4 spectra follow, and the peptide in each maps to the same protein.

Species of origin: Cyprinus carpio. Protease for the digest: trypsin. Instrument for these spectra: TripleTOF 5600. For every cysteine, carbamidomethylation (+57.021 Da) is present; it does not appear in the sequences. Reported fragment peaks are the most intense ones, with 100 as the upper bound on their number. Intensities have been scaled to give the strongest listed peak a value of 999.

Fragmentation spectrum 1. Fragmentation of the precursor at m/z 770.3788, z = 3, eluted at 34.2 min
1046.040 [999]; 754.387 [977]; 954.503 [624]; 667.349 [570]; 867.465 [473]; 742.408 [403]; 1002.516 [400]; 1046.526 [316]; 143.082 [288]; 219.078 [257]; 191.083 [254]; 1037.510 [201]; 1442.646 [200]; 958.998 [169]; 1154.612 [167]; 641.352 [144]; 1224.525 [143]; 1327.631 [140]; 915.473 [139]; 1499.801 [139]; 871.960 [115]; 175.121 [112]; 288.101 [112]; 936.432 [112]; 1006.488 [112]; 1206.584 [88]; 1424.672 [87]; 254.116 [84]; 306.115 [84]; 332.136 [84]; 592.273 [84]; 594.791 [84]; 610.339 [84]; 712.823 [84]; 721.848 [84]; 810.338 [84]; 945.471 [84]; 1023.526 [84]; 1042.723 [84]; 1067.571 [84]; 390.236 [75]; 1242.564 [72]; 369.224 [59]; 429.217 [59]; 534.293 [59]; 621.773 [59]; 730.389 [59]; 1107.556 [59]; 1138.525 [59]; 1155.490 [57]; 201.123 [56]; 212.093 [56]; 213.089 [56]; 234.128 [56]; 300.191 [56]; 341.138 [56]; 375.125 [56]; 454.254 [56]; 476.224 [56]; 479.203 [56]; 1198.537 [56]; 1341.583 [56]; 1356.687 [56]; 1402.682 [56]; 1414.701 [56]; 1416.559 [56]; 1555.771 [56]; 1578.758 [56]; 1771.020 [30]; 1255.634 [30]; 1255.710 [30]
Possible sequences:
1) SMSSSSSRPFTSLSLSGGYSKR (firm)
Ions assigned:
y1	175.121
a2	191.083
SL internal	201.123
b2	219.078
b3-H2O	288.101
b3	306.115
y10^2+	534.293
y5	610.339
b12^2+	621.773
y6	667.349
b14-H2O^2+	712.823
y7	754.387
b8	810.338
y8	867.465
y16^2+	871.960
y17^2+	915.473
y9	954.503
y18^2+	958.998
y19^2+	1002.516
y20-NH3^2+	1037.510
y20^2+	1046.040
y10	1067.571
y11	1154.612
b11	1155.490
b12-H2O	1224.525
b12	1242.564
b14-H2O	1424.672
b14	1442.646
y14	1499.801
b15	1555.771

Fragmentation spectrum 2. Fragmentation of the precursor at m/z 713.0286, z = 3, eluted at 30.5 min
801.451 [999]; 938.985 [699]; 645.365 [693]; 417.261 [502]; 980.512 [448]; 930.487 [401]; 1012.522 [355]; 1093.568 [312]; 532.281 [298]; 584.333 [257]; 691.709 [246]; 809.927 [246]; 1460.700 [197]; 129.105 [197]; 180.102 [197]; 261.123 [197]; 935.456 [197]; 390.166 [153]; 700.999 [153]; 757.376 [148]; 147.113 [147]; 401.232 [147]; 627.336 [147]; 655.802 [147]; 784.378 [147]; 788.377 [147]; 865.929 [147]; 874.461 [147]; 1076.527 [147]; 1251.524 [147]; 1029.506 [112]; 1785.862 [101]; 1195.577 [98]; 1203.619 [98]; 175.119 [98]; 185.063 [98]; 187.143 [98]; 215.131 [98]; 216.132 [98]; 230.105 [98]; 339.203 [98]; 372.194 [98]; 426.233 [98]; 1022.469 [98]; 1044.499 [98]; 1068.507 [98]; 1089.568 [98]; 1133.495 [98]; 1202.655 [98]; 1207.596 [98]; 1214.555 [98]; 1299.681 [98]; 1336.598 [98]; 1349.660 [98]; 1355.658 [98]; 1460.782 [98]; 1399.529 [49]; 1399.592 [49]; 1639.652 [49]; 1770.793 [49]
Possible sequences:
1) IM(+15.99)EEIRQQYEGVIDKNR (firm)
Ions assigned:
y1	175.119
b2	261.123
b3	390.166
y7^2+	401.232
y3	417.261
y4	532.281
y5	645.365
y7	801.451
y13^2+	809.927
y14-NH3^2+	865.929
y14^2+	874.461
y8	930.487
y15^2+	938.985
b8-CH4SO	980.512
b8	1044.499
y9-NH3	1076.527
y9	1093.568
y10-H2O	1203.619
b9	1207.596
b10	1336.598
y11	1349.660

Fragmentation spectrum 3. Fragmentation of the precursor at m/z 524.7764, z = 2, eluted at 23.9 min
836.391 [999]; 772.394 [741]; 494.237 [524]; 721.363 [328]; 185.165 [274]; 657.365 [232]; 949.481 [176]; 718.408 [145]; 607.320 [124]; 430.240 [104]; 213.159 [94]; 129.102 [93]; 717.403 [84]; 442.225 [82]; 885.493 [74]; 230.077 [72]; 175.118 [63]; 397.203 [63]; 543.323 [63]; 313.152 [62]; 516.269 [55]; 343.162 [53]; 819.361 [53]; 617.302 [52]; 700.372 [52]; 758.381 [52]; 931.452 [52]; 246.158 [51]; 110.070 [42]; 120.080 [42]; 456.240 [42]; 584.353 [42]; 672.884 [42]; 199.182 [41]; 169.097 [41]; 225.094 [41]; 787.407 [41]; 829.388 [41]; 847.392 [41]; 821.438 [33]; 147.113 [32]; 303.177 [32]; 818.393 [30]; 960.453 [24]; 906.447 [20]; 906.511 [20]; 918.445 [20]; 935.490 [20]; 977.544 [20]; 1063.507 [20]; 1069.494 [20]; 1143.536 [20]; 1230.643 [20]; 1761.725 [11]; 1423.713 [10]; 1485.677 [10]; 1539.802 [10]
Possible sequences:
1) VLDNLTM(+15.99)AR (firm)
Ions assigned:
y1	175.118
a2	185.165
b2	213.159
DN internal	230.077
y2	246.158
LDN internal	343.162
y4-CH4SO	430.240
b4	442.225
LDNL internal	456.240
y4	494.237
y5-CH4SO	543.323
y5	607.320
y6-CH4SO	657.365
y6	721.363
y7-CH4SO	772.394
y7-NH3	819.361
y7	836.391
y8	949.481

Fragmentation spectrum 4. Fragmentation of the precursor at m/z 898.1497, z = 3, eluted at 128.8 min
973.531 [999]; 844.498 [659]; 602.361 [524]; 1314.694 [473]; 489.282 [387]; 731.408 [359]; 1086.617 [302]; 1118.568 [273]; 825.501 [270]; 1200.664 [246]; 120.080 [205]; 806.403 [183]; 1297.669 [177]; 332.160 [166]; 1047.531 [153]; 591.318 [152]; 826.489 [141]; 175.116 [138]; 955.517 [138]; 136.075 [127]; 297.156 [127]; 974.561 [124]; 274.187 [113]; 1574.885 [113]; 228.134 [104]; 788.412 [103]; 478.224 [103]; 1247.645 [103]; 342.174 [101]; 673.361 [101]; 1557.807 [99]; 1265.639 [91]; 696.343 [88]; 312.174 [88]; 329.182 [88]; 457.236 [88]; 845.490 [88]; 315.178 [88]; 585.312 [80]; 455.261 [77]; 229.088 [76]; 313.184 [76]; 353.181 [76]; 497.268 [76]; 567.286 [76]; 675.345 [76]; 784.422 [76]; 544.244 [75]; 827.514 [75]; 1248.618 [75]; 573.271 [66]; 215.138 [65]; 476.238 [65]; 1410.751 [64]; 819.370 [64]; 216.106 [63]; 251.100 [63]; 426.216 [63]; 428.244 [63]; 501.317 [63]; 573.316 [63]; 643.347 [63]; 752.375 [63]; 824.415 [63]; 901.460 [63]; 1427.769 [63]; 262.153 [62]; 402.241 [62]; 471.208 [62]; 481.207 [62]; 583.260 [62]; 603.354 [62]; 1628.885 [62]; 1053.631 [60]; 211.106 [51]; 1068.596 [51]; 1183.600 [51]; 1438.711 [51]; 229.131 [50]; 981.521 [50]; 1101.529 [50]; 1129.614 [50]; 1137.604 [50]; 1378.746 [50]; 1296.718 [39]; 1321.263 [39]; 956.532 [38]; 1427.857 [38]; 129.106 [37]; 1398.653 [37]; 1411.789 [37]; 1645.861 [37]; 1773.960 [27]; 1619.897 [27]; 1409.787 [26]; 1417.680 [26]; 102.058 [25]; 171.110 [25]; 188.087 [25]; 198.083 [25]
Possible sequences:
1) YSVQLSQLQAFINNLELELSQVR (firm)
Ions assigned:
imm. F	120.080
imm. Y	136.075
y1	175.116
VQ internal	228.134
b2	251.100
y2	274.187
LQA internal	313.184
QLS internal	329.182
b3-H2O	332.160
INN internal	342.174
y3	402.241
INNL internal	455.261
b4	478.224
y4	489.282
b5	591.318
y5	602.361
y6	731.408
b7	806.403
y7-H2O	826.489
y7	844.498
b8-H2O	901.460
y8-H2O	955.517
y8	973.531
b9	1047.531
y9-H2O	1068.596
y9	1086.617
b10	1118.568
y10	1200.664
b11-H2O	1247.645
b11-NH3	1248.618
b11	1265.639
y11-NH3	1297.669
y11	1314.694
b12	1378.746
y12-H2O	1409.787
y12-NH3	1410.751
y12	1427.769
y13-NH3	1557.807
y13	1574.885
y14-NH3	1628.885
y14	1645.861
y15	1773.960

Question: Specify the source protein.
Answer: IF rod domain-containing protein (LOC109047310, A0A8C2BDE3).

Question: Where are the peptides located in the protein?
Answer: SMSSSSSRPFTSLSLSGGYSKR (12-33), VLDNLTMAR (188-196), IMEEIRQQYEGVIDKNR (248-264), YSVQLSQLQAFINNLELELSQVR (331-353).

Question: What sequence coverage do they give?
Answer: Covered: 71 of 442 residues = 16%.